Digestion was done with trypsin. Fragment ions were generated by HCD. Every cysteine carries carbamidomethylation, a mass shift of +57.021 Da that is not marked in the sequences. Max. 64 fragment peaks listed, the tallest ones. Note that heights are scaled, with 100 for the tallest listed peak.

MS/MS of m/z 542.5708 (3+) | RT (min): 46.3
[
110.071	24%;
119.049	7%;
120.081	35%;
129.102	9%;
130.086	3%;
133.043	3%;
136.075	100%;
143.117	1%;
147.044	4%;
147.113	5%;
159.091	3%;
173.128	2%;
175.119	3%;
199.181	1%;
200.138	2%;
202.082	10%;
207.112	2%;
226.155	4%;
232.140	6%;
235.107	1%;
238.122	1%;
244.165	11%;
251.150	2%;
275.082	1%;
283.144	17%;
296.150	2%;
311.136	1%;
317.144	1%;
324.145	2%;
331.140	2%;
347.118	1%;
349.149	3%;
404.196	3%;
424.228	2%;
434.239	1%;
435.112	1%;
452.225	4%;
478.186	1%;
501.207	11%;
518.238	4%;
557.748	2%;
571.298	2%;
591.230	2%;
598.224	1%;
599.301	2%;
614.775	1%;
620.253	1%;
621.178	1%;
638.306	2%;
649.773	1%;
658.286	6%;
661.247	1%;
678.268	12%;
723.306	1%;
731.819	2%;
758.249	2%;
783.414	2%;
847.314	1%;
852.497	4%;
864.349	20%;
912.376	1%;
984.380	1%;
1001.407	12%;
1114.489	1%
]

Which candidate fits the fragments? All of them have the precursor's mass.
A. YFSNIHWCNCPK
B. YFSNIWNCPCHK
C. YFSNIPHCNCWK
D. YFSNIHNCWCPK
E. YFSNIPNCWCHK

A, YFSNIHWCNCPK.

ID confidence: near certain, 99%
Annotated peaks: 147.113 (y1), 244.165 (y2), 404.196 (y3), 518.238 (y4), 678.268 (y5), 864.349 (y6), 1001.407 (y7), 501.207 (y7²⁺), 1114.489 (y8), 557.748 (y8²⁺), 614.775 (y9²⁺), 658.286 (y10²⁺), 731.819 (y11²⁺), 311.136 (b2), 129.102 (y1-H2O), 130.086 (y1-NH3), 226.155 (y2-H2O), 661.247 (y5-NH3), 847.314 (y6-NH3), 984.380 (y7-NH3), 649.773 (y10-NH3²⁺), 723.306 (y11-NH3²⁺), 283.144 (a2), 202.082 (SN internal), 207.112 (FS-CO internal), 235.107 (FS internal), 251.150 (IH internal), 275.082 (CN internal), 296.150 (HW-CO internal), 324.145 (HW internal), 331.140 (FSN-H2O internal), 347.118 (WC internal), 349.149 (FSN internal), 435.112 (CNC internal), 452.225 (SNIH internal), 110.071 (H immonium), 120.081 (F immonium), 133.043 (C(cam) immonium), 136.075 (Y immonium), 159.091 (W immonium)